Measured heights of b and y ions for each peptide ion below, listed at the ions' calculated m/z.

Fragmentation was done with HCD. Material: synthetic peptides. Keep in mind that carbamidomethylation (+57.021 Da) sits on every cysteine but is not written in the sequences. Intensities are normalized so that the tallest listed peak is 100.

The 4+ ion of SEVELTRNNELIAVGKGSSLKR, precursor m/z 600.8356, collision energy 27
(175.119, 10) <y1+>
(217.082, 50) <b2+>
(501.806, 20) <y10++>
(558.348, 20) <y11++>
(614.890, 10) <y12++>
(615.022, 20) <y17+++>
(652.716, 30) <y18+++>
(695.731, 60) <y19+++>
(728.753, 100) <y20+++>

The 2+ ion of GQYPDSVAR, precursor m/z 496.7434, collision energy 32
(175.119, 4) <y1+>
(186.087, 67) <b2+>
(246.156, 1) <y2+>
(322.672, 25) <y6++>
(349.151, 5) <b3+>
(404.203, 10) <y7++>
(432.257, 21) <y4+>
(547.283, 12) <y5+>
(644.336, 100) <y6+>
(807.400, 44) <y7+>

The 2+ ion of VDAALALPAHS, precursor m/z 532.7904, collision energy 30
(215.103, 46) <b2+>
(243.109, 25) <y2+>
(286.140, 56) <b3+>
(314.146, 4) <y3+>
(354.706, 4) <y7++>
(357.177, 26) <b4+>
(411.199, 100) <y4+>
(470.261, 7) <b5+>
(524.283, 33) <y5+>
(541.298, 5) <b6+>
(595.320, 47) <y6+>
(708.404, 29) <y7+>
(779.441, 12) <y8+>
(850.478, 11) <y9+>
(965.505, 7) <y10+>

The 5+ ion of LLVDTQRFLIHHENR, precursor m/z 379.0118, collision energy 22
(227.175, 7) <b2+>
(278.135, 8) <y4++>
(289.162, 3) <y2+>
(346.665, 10) <y5++>
(403.207, 3) <y6++>
(407.892, 2) <y9+++>
(418.204, 4) <y3+>
(450.578, 7) <y10+++>
(459.749, 1) <y7++>
(484.260, 25) <y11+++>
(522.603, 100) <y12+++>
(555.263, 9) <y4+>
(555.625, 27) <y13+++>
(692.322, 2) <y5+>
(973.547, 1) <b8+>